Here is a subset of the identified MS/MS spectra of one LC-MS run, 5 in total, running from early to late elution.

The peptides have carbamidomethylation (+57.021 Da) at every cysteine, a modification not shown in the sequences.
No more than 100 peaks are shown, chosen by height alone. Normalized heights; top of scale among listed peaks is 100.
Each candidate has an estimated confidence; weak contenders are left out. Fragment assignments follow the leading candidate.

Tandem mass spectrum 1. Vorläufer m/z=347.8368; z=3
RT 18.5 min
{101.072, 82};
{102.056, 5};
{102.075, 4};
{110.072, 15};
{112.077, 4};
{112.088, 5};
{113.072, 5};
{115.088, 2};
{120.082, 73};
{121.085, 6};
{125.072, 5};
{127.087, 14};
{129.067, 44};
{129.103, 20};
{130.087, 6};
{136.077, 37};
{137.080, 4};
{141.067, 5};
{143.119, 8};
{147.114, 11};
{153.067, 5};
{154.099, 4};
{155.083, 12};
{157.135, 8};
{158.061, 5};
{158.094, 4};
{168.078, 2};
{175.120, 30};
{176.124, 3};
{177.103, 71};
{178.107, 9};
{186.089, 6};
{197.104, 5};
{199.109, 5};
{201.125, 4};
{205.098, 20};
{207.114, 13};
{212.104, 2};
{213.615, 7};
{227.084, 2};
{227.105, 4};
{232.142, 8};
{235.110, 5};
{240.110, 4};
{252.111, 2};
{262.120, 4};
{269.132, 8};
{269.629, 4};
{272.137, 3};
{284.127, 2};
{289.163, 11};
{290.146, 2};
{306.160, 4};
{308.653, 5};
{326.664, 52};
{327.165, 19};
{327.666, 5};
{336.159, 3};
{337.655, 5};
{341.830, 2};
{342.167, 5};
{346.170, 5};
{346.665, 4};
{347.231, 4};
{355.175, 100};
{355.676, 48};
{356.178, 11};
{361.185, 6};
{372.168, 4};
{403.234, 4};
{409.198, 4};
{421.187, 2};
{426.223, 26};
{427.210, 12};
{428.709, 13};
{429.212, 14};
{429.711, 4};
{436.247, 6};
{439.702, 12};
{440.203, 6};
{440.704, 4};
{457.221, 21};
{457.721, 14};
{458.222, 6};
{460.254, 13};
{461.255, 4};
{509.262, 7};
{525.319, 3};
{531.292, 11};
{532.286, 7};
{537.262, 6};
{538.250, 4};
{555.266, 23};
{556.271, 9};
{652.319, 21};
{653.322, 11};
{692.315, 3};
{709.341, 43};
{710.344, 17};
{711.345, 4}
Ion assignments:
a2	101.072
a2 13C	102.075
imm. H	110.072
imm. R-NH3	112.088
imm. F	120.082
imm. F 13C	121.085
internal-GP-CO	127.087
b2	129.067
internal-GP	155.083
a3	158.094
b3-H2O	168.078
y1	175.120
y1 13C	176.124
internal-GF-CO	177.103
internal-GF-CO 13C	178.107
b3	186.089
internal-PQ[+0.9840]-CO	199.109
internal-GF	205.098
y3^2	213.615
internal-PQ[+0.9840]	227.105
internal-HN	252.111
internal-GFG	262.120
y2-NH3	272.137
internal-GPQ[+0.9840]	284.127
y2	289.163
y5^2	326.664
y5^2 13C	327.165
y5^2 13C2	327.666
prec-H2O^3	341.830
y6^2	355.175
y6^2 13C	355.676
y6^2 13C2	356.178
b5-H2O	372.168
y3-NH3	409.198
internal-GPQ[+0.9840]H	421.187
y3	426.223
y7^2	428.709
y7^2 13C	429.212
y7^2 13C2	429.711
y8^2	457.221
y8^2 13C	457.721
y8^2 13C2	458.222
y4	555.266
y4 13C	556.271
y5	652.319
y5 13C	653.322
y6-NH3	692.315
y6	709.341
y6 13C	710.344
y6 13C2	711.345
Putative peptide: GAGFGPQ[+0.9840]HNR
Assignment confidence: very high
Next best: none close
Mass error: +9.4 ppm; Intensity explained: 73%; Protein match: OCIA domain-containing protein 2 (OCIAD2, Q56VL3)

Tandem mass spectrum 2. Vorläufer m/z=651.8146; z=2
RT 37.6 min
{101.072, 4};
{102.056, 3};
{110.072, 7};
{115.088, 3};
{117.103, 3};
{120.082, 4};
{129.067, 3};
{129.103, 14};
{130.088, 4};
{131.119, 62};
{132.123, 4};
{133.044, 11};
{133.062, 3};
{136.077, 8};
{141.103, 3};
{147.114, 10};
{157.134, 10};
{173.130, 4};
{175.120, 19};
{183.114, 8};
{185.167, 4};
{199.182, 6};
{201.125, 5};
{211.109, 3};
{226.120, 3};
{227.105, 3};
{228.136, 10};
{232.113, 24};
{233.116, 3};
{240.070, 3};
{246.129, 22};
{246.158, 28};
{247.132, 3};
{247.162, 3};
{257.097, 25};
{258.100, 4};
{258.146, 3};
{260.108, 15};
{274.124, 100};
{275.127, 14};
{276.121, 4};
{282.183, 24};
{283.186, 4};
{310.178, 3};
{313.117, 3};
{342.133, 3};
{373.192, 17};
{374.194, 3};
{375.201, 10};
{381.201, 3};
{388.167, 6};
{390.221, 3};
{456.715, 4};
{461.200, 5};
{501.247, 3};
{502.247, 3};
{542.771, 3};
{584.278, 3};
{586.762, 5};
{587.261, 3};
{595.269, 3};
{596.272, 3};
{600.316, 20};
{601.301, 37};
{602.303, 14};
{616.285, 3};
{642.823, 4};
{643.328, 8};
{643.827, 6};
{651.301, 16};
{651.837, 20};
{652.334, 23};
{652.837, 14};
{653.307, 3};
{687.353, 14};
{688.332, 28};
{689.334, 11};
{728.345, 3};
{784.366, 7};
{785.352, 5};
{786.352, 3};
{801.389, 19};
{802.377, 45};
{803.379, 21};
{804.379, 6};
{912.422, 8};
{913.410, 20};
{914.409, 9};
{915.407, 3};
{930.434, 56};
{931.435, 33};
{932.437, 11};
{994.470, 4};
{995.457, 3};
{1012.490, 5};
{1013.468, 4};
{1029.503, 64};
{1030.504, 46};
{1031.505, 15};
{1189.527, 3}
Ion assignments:
imm. Q	101.072
imm. E	102.056
imm. C(cam)	133.044
y1	175.120
internal-PQ[+0.9840]	227.105
internal-VQ	228.136
internal-CV-CO	232.113
internal-CV-CO 13C	233.116
a2	246.129
y2	246.158
a2 13C	247.132
y2 13C	247.162
internal-CV	260.108
b2	274.124
b2 13C	275.127
b3	373.192
b3 13C	374.194
y3	375.201
internal-CVQ	388.167
y8-H2O^2	456.715
b4	501.247
y5-NH3	584.278
y10-NH3^2	586.762
y10-NH3^2 13C	587.261
y10^2	595.269
y5	601.301
y5 13C	602.303
y6	688.332
y6 13C	689.334
y7-H2O	784.366
y7-NH3	785.352
y7-NH3 13C	786.352
y7	802.377
y7 13C	803.379
y7 13C2	804.379
y8-H2O	912.422
y8-NH3	913.410
y8-NH3 13C	914.409
y8-NH3 13C2	915.407
y8	930.434
y8 13C	931.435
y8 13C2	932.437
y9-NH3	1012.490
y9	1029.503
y9 13C	1030.504
y9 13C2	1031.505
y10	1189.527
Putative peptide: LCVQNSPQ[+0.9840]EAR
Assignment confidence: very high
Next best: none close
Mass error: +8.6 ppm; Intensity explained: 64%; Protein match: Cleavage stimulation factor subunit 2 (CSTF2, P33240)

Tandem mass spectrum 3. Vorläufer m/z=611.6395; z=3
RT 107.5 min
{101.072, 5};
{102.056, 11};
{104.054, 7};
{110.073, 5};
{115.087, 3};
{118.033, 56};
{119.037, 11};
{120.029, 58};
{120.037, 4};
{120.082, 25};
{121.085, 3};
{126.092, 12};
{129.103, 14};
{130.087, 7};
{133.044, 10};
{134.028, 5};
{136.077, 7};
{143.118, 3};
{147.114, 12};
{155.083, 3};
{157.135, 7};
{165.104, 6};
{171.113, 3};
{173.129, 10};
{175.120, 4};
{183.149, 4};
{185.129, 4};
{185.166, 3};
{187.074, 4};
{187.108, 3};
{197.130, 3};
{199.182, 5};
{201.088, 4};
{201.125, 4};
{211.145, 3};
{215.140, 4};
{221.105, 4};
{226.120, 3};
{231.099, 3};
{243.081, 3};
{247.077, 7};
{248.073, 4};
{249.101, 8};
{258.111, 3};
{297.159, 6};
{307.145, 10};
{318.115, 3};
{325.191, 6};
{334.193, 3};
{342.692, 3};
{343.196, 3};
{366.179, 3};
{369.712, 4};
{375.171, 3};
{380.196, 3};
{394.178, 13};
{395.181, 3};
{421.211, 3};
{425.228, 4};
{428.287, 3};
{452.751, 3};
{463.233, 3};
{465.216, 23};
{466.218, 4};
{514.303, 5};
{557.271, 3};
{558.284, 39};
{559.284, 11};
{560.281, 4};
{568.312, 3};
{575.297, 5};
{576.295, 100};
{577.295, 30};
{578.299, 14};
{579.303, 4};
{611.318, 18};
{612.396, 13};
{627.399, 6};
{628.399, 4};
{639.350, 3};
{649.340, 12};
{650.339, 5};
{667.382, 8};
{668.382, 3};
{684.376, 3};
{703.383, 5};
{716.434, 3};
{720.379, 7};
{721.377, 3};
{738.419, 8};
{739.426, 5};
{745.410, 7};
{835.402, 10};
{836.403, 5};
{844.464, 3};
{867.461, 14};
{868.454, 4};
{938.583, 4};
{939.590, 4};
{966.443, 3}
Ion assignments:
imm. Q	101.072
imm. E	102.056
imm. M	104.054
y1-H2O	129.103
y1-NH3	130.087
imm. C(cam)	133.044
y1	147.114
a2	211.145
internal-DAA	258.111
internal-PQA	297.159
y2	307.145
internal-MDA	318.115
b6-H2O^2	325.191
b6^2	334.193
b7^2	369.712
y3	394.178
y3 13C	395.181
b4-NH3	421.211
b8-H2O^2	425.228
y4	465.216
y4 13C	466.218
b10^2	557.271
y6	649.340
y6 13C	650.339
b6	667.382
b6 13C	668.382
y7	720.379
y7 13C	721.377
b7	738.419
b7 13C	739.426
y8	835.402
y8 13C	836.403
b8	867.461
y9	966.443
Putative peptide: [+42.0106]-VPQATKAEMDAAIASCK
Assignment confidence: very high
Next best: none close
Mass error: +8.6 ppm; Intensity explained: 28%; Protein match: Methylmalonate-semialdehyde/malonate-semialdehyde dehydrogenase [acylating], mitochondrial (ALDH6A1, Q02252)

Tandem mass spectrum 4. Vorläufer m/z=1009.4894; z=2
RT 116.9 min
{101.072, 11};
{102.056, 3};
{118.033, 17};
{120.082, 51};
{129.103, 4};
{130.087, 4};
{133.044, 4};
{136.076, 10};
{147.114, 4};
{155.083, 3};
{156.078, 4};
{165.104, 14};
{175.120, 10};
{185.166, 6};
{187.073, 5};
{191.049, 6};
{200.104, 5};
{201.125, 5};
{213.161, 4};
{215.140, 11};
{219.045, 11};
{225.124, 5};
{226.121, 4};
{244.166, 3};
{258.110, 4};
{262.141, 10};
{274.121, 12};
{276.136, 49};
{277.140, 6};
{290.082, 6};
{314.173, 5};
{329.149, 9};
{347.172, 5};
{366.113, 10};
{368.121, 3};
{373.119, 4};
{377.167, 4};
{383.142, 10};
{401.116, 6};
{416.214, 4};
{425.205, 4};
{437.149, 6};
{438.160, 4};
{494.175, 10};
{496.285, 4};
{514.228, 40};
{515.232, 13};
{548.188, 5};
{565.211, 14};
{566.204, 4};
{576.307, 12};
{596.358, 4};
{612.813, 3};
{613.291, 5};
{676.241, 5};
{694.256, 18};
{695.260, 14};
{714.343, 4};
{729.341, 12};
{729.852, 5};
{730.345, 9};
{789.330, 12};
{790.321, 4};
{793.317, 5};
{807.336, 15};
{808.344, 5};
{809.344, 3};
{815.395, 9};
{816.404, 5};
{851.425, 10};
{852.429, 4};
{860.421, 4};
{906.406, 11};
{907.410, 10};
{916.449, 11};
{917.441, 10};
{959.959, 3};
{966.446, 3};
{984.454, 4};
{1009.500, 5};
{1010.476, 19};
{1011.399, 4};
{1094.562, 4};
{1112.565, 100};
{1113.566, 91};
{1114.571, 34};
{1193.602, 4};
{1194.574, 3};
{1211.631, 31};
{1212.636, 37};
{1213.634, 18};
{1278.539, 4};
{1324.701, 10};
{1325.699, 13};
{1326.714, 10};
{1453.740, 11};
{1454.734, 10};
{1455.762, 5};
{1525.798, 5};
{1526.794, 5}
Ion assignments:
imm. E	102.056
imm. F	120.082
y1-H2O	129.103
y1-NH3	130.087
imm. C(cam)	133.044
y1	147.114
internal-IV-CO	185.166
internal-VT	201.125
internal-IV	213.161
y2	262.141
internal-AEI	314.173
internal-HDD	368.121
y3	377.167
internal-CFQ[+0.9840]	437.149
b4	494.175
y4	514.228
y4 13C	515.232
b5-NH3	548.188
b5	565.211
y5	613.291
b6-H2O	676.241
b6	694.256
b6 13C	695.260
y6	714.343
b7-H2O	789.330
b7-NH3	790.321
b7	807.336
b7 13C	808.344
b7 13C2	809.344
y7	815.395
y7 13C	816.404
b8	906.406
b8 13C	907.410
y8	916.449
y10-H2O	1094.562
y10	1112.565
y10 13C	1113.566
y10 13C2	1114.571
y11-H2O	1193.602
y11	1211.631
y11 13C	1212.636
y11 13C2	1213.634
y12	1324.701
y12 13C	1325.699
y13	1453.740
y13 13C	1454.734
Putative peptide: GCFQ[+0.9840]AEIVPVTTTVHDDK
Assignment confidence: very high
Next best: none close
Mass error: +8.9 ppm; Intensity explained: 63%; Protein match: 3-ketoacyl-CoA thiolase, peroxisomal (ACAA1, P09110)

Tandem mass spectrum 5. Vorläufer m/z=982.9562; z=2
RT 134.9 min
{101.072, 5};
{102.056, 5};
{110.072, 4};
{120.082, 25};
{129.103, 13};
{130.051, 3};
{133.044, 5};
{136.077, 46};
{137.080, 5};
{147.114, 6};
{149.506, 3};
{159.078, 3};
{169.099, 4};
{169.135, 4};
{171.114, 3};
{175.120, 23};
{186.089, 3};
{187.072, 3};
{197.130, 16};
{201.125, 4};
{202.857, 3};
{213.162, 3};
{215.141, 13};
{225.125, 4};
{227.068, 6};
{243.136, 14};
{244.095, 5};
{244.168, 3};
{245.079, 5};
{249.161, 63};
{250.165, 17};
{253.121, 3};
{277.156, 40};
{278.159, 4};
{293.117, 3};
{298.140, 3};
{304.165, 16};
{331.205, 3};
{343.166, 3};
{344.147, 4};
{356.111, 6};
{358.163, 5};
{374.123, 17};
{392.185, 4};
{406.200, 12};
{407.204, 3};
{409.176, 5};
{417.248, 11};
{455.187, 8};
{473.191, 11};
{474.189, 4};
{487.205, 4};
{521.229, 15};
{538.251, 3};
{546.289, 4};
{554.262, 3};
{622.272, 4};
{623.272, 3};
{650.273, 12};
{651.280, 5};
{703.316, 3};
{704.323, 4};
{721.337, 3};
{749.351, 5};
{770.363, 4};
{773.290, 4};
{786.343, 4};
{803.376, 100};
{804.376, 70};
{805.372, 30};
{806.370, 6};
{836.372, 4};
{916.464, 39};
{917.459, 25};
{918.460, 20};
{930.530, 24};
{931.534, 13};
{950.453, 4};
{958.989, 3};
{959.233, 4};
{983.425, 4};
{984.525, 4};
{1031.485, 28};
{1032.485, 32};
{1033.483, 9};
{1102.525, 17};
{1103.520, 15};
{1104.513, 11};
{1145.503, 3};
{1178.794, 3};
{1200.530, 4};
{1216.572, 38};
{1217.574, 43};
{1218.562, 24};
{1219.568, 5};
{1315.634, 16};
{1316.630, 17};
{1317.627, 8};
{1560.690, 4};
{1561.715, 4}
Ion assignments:
imm. E	102.056
imm. C(cam)	133.044
imm. Y	136.077
imm. Y 13C	137.080
internal-AD-CO	159.078
y1	175.120
internal-NA	186.089
internal-AD	187.072
internal-LE-CO	215.141
internal-LE-H2O	225.125
internal-ED-H2O	227.068
internal-LE	243.136
internal-ED	245.079
a2	249.161
a2 13C	250.165
b2	277.156
b2 13C	278.159
y2	304.165
internal-Q[+0.9840]VN	343.166
internal-DQ[+0.9840]V	344.147
internal-EDQ[+0.9840]-H2O	356.111
internal-LED	358.163
internal-EDQ[+0.9840]	374.123
b3	406.200
b3 13C	407.204
y3	417.248
internal-EDQ[+0.9840]V	473.191
internal-LEDQ[+0.9840]	487.205
b4	521.229
y4	546.289
a5	622.272
a5 13C	623.272
b5	650.273
b5 13C	651.280
b6	749.351
y6-NH3	786.343
y6	803.376
y6 13C	804.376
y6 13C2	805.372
y6 13C3	806.370
y14-NH3^2	836.372
y7	916.464
y8	1031.485
y8 13C	1032.485
y8 13C2	1033.483
y9	1102.525
y9 13C	1103.520
b10-NH3	1145.503
y10	1216.572
y10 13C	1217.574
y11	1315.634
y11 13C	1316.630
y11 13C2	1317.627
Putative peptide: YLEDQ[+0.9840]VNADLPCEIER
Assignment confidence: very high
Next best: none close
Mass error: +7.4 ppm; Intensity explained: 74%; Protein match: Phosphoenolpyruvate carboxykinase, cytosolic [GTP] (PCK1, P35558)

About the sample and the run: Sample species: Homo sapiens. Conditions of this sample: method: Q Exactive, LC-MS/MS. The digestion used trypsin. Fragmentation by HCD.